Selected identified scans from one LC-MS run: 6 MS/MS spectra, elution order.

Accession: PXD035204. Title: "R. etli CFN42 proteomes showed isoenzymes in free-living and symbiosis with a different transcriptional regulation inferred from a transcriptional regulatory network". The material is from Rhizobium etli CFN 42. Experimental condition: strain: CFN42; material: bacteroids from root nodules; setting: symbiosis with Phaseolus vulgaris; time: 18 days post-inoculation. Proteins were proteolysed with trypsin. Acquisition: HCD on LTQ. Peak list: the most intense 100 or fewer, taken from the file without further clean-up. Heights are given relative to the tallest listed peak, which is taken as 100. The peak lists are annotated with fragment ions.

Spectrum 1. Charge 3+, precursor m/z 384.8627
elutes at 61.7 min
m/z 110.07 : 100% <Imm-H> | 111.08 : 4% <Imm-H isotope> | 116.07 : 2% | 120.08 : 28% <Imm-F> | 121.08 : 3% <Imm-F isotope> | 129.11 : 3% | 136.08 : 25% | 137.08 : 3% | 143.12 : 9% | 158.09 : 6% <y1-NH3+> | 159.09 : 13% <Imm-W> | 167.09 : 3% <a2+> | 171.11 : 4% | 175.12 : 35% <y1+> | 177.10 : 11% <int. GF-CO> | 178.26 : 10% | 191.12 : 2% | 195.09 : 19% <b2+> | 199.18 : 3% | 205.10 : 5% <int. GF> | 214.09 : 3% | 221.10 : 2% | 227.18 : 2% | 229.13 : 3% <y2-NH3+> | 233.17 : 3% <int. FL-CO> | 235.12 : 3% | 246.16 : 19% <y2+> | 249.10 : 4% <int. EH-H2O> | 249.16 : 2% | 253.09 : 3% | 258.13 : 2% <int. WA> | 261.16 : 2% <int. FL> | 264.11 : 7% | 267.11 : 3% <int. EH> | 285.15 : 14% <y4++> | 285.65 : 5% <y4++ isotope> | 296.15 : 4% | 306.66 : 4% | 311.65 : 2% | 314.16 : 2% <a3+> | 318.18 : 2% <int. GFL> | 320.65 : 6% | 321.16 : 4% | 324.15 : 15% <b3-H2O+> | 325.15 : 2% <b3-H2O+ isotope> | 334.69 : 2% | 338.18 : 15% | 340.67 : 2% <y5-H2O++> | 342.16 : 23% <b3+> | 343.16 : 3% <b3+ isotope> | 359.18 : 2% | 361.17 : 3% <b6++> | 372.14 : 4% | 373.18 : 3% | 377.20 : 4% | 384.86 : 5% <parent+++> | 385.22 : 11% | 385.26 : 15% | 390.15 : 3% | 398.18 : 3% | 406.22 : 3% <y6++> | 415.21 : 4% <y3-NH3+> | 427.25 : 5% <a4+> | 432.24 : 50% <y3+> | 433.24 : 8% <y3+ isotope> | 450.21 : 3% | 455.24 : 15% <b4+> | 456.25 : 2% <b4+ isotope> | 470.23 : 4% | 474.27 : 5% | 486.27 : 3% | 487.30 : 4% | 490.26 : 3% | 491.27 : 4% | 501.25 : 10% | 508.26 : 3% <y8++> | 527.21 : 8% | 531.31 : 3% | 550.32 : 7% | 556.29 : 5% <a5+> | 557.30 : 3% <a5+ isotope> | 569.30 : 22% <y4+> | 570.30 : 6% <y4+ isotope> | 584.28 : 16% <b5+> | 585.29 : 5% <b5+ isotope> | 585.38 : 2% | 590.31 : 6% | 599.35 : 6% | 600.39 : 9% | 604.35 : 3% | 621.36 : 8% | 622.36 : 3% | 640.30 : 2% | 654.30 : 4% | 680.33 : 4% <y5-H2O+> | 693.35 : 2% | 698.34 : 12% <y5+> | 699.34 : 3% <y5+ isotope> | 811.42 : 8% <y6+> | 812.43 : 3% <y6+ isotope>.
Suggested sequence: HGFLEHWAR
Reliability: 0.99
PTMs: none; Taxon: Rhizobium etli
Looks chimeric with: HDHHILADVYYR/4 at m/z 385.44, with b2+ 253.09, y2+ 338.18, b3+ 390.15, y3+ 501.25, b4+ 527.21, b5+ 640.30

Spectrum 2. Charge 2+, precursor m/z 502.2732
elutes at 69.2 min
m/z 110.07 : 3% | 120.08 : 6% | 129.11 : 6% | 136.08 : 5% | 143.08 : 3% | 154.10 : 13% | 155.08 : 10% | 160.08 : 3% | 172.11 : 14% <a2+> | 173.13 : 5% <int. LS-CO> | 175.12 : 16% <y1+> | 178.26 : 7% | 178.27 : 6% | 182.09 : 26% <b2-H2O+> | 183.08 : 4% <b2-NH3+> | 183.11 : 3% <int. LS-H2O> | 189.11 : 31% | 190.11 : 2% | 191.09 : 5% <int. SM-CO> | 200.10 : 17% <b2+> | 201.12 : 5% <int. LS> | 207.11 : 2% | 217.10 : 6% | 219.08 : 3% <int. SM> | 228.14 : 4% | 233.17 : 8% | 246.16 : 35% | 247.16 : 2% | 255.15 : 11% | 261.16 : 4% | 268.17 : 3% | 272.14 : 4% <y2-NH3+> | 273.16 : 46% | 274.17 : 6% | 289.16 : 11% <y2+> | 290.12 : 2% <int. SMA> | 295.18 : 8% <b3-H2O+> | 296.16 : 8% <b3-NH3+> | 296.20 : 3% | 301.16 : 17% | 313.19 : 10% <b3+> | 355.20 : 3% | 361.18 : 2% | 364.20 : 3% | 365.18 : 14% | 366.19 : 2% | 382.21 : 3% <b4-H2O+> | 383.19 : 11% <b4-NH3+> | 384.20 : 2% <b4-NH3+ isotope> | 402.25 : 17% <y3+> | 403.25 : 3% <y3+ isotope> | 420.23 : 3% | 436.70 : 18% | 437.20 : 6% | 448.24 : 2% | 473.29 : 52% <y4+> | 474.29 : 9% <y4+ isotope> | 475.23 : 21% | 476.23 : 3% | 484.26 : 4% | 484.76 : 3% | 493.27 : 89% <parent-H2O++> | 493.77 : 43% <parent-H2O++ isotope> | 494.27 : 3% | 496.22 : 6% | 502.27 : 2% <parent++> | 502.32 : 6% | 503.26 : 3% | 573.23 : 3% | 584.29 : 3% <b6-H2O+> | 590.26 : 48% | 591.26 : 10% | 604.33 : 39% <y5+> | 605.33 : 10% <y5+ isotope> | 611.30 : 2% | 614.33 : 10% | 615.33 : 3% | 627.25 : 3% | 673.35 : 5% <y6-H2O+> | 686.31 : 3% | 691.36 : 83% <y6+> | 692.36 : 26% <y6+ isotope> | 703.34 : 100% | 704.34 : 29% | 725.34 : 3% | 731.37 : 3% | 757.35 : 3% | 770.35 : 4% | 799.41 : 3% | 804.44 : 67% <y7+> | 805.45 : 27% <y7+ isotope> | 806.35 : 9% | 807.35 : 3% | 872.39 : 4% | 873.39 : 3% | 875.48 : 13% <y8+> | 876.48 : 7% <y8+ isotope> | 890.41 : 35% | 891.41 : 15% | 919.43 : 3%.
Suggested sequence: QALSMAINR
Reliability: 0.99
PTMs: none; Taxon: Rhizobium etli

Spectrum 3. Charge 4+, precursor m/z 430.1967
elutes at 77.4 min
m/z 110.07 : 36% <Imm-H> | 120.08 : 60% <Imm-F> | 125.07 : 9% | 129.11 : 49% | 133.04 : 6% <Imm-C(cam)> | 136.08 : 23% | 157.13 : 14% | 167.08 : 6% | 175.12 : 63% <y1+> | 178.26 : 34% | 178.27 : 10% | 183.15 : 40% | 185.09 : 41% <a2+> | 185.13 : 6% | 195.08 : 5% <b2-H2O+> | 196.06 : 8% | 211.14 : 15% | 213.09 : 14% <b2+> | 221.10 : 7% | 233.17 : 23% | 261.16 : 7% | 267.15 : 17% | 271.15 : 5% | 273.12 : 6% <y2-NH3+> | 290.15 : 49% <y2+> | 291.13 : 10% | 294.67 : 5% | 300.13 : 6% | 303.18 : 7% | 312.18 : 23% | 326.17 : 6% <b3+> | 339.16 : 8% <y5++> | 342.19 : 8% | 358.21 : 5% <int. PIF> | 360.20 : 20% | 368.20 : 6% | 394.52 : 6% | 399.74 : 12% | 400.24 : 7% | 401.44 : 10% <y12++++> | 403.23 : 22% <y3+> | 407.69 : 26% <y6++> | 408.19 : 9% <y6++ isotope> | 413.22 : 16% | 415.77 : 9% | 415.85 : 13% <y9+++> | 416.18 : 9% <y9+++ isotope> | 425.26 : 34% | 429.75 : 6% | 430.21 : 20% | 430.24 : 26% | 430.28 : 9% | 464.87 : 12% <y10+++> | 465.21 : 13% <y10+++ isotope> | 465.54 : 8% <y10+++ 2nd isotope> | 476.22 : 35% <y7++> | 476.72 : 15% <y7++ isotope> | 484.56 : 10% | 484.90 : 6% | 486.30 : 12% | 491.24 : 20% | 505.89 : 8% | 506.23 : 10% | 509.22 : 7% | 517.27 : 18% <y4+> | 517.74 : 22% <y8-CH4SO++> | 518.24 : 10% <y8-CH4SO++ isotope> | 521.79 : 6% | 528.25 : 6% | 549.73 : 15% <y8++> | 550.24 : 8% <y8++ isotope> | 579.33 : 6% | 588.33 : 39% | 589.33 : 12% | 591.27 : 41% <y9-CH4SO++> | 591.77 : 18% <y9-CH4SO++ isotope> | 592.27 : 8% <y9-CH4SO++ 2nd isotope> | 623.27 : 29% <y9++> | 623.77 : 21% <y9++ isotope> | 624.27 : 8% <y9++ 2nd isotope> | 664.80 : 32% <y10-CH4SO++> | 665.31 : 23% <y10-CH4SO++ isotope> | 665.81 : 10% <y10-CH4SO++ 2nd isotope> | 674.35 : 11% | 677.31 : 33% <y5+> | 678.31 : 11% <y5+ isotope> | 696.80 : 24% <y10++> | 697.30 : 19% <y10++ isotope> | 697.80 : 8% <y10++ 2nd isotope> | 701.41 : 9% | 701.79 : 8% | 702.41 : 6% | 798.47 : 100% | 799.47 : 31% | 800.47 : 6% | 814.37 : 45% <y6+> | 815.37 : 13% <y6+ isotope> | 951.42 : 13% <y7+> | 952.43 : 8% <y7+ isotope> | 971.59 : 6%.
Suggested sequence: DPIFFM[+15.9949]HHC[+57.0215]NIDR
Reliability: 0.99
PTMs: oxidation on M6 and carbamidomethylation on C9; Taxon: Rhizobium etli

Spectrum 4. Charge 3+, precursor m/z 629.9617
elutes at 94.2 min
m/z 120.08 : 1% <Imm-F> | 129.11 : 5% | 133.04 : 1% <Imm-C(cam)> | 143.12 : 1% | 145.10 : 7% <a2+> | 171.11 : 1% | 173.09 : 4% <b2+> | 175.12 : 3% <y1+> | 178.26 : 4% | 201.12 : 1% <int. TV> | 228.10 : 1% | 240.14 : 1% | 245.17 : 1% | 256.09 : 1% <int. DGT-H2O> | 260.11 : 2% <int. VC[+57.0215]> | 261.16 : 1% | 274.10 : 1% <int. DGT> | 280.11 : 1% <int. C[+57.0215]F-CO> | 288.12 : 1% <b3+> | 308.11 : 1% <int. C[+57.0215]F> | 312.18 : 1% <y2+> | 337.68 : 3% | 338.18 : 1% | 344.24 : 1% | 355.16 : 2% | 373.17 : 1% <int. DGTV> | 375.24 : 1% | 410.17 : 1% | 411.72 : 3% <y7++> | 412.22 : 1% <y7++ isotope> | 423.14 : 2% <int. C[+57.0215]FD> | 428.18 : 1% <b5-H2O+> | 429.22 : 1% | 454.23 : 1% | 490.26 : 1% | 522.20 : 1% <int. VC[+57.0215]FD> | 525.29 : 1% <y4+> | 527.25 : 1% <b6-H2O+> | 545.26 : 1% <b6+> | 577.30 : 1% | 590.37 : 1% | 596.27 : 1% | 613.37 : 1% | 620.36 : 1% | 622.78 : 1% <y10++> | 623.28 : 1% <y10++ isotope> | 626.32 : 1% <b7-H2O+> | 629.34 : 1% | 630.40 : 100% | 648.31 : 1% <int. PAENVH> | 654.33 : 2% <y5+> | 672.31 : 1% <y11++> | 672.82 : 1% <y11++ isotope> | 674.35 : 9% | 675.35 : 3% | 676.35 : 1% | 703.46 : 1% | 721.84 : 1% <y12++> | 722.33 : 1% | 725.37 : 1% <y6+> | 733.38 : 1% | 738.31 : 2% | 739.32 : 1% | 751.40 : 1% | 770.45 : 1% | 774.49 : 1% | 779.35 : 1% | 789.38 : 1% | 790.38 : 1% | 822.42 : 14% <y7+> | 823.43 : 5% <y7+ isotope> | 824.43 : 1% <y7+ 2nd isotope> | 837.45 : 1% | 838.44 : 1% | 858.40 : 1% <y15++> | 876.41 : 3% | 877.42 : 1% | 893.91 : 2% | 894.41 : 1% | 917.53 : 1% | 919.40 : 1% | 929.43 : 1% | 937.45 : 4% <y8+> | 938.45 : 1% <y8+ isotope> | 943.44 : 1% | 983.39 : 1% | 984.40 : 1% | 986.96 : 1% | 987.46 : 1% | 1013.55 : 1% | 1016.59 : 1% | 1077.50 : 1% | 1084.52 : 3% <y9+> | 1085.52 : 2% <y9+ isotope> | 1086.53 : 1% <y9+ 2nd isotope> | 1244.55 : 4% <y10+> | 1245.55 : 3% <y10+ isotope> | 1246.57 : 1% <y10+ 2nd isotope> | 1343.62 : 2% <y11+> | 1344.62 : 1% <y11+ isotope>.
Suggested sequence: TADGTVVC[+57.0215]FDPAENVHR
Reliability: 0.99
PTMs: carbamidomethylation on C8; Taxon: Rhizobium etli

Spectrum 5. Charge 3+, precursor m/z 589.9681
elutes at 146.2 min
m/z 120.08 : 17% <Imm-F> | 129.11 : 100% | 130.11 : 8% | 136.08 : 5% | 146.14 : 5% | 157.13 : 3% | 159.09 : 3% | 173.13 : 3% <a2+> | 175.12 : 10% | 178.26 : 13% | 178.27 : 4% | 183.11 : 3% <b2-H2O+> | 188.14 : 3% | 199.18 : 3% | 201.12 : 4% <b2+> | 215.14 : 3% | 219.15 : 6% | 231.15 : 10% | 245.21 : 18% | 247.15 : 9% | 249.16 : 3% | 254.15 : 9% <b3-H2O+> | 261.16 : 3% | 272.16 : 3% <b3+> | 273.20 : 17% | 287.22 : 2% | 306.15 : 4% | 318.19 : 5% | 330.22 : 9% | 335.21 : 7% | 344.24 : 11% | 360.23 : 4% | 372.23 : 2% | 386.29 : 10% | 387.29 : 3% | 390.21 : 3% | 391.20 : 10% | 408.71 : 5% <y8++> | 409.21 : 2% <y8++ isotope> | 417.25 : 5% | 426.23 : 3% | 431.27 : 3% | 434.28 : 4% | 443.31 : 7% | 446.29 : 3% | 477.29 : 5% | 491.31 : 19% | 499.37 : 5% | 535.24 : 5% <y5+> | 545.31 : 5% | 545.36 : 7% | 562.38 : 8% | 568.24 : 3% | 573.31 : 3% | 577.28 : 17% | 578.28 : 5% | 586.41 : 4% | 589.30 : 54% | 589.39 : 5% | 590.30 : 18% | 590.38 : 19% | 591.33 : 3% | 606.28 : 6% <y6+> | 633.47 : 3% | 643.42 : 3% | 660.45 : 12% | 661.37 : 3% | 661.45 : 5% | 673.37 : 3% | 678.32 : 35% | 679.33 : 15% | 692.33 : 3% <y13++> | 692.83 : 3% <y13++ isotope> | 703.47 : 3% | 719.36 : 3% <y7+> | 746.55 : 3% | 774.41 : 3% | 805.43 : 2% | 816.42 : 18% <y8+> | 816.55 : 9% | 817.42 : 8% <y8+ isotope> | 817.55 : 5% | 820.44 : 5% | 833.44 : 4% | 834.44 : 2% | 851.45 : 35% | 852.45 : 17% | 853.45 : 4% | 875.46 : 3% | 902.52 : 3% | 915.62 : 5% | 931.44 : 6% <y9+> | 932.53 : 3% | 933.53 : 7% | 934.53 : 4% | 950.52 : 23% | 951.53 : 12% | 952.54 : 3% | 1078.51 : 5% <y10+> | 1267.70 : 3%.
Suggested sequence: LSAITGFFDPLAGQHHG
Reliability: 0.90
PTMs: none; Taxon: Rhizobium etli

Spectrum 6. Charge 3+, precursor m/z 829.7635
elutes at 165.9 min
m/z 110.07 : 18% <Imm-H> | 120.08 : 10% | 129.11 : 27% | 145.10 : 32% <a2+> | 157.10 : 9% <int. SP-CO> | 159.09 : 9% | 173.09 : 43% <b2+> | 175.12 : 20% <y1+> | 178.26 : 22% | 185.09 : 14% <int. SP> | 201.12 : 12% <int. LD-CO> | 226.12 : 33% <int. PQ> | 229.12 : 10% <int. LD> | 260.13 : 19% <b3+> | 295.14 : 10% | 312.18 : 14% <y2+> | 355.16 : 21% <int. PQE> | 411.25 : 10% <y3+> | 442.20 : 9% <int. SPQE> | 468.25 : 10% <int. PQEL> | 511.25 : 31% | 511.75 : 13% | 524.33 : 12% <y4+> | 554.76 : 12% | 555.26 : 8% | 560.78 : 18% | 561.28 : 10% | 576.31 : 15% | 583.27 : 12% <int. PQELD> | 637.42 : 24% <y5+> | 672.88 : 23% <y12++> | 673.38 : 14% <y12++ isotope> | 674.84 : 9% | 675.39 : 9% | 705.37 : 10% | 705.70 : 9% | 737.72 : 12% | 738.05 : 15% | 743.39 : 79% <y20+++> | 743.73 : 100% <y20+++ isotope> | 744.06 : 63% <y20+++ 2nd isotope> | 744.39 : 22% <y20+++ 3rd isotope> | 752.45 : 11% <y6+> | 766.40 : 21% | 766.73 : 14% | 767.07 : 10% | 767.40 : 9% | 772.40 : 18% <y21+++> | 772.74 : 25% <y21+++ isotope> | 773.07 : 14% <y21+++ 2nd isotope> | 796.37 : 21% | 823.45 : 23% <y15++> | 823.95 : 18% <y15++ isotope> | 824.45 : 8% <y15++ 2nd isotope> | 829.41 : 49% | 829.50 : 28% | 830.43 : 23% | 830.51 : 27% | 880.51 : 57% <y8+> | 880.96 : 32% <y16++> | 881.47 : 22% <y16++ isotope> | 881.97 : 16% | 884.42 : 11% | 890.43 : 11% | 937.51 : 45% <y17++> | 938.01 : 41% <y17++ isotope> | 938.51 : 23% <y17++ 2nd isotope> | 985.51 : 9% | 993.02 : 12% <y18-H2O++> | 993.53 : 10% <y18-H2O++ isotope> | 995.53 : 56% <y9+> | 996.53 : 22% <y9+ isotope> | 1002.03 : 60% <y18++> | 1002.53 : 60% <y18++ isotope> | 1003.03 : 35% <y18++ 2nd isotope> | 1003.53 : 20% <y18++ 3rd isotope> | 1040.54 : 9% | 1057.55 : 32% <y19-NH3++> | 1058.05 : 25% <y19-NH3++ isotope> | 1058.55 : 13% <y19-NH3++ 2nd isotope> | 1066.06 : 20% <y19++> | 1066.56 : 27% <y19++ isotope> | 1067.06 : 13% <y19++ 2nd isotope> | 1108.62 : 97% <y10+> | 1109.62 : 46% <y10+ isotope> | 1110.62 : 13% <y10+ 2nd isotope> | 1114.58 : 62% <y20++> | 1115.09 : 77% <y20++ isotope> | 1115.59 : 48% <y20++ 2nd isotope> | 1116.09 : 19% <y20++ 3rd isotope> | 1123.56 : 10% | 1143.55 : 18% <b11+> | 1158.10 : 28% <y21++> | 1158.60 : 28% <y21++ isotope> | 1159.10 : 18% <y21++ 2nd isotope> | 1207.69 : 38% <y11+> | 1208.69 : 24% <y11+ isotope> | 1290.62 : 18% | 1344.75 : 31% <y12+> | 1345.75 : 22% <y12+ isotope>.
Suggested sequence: TASPQELDAMVHVLDGADILVHR
Reliability: 0.99
PTMs: none